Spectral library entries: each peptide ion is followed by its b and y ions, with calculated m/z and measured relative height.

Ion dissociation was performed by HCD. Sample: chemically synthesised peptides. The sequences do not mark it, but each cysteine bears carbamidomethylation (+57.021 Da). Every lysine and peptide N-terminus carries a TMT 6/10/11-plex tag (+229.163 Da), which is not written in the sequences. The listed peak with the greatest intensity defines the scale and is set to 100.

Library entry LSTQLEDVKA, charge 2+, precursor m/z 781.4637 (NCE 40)
343.254	93	b1
430.286	55	b2
447.313	59	y2
531.334	30	b3
546.381	100	y3
659.393	68	b4
661.408	32	y4
736.940	6	b9++
772.477	33	b5
790.451	17	y5
901.519	19	b6
903.535	16	y6
1016.546	61	b7
1115.615	10	b8
1132.641	8	y8
1219.673	9	y9

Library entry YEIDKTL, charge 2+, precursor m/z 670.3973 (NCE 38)
132.102	2	y1
393.234	39	b1
522.276	66	b2
554.326	24	b5++
590.407	100	y3
604.850	21	b6++
635.360	28	b3
705.434	27	y4
750.387	94	b4
818.518	24	y5
947.561	29	y6

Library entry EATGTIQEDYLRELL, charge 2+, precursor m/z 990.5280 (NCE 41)
132.102	9	y1
359.213	98	b1
430.250	49	b2
531.298	23	b3
588.319	31	b4
689.367	91	b5
802.451	46	b6
803.917	10	b12++
806.477	100	y6
921.504	21	y7
924.981	9	b14++
930.509	24	b7
1050.547	10	y8
1059.552	15	b8
1174.579	39	b9
1291.689	9	y10
1449.758	13	y12

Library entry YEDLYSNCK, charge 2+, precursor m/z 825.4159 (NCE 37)
376.276	21	y1
393.234	25	b1
522.276	21	b2
536.306	20	y2
637.303	100	b3
650.349	15	y3
737.381	28	y4
750.387	28	b4
900.445	16	y5
913.450	16	b5
1000.482	7	b6
1013.529	17	y6
1114.525	5	b7
1128.556	7	y7
1257.598	6	y8
1274.556	2	b8

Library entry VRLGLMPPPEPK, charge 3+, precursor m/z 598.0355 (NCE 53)
237.168	5	y2++
243.174	14	b2++
299.716	2	b3++
328.226	23	b4++
329.239	17	b1
350.216	2	y4++
376.276	38	y1
384.768	13	b5++
398.742	3	y5++
450.289	6	b6++
473.328	100	y2
485.340	8	b2
498.815	6	b7++
598.424	2	b3
602.371	5	y3
655.445	11	b4
699.424	10	y4
768.529	12	b5
796.477	3	y5
899.570	3	b6

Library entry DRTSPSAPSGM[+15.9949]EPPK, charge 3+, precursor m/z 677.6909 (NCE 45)
237.168	11	y2++
251.153	2	b2++
285.694	15	y3++
345.197	13	b1
376.276	80	y1
423.733	8	y5++
437.235	14	b6++
472.754	11	b7++
473.328	100	y2
501.298	5	b2
521.280	6	b8++
564.796	13	b9++
570.381	56	y3
579.805	4	y9++
593.307	22	b10++
689.378	3	b4
846.459	4	y5
873.463	12	b6
944.500	13	b7
1128.585	2	b9
1158.603	3	y9
1185.606	7	b10

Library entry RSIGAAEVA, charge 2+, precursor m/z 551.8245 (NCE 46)
189.123	19	y2
322.208	11	b4++
357.727	32	b5++
386.271	10	b1
393.245	46	b6++
457.766	100	b7++
473.303	3	b2
507.301	6	b8++
586.387	2	b3
643.409	10	b4
714.446	22	b5
785.483	23	b6
914.526	31	b7

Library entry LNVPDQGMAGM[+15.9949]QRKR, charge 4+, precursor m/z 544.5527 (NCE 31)
175.119	4	y1
343.254	7	b1
408.229	4	y8+++
427.236	4	y9+++
457.297	64	b2
469.922	32	y10+++
510.800	7	y6++
540.615	32	y12+++
546.319	18	y7++
556.366	100	b3
611.839	11	y8++
640.350	39	y9++
704.379	14	y10++
761.893	11	y11++
768.445	29	b5
810.419	14	y12++
953.525	7	b7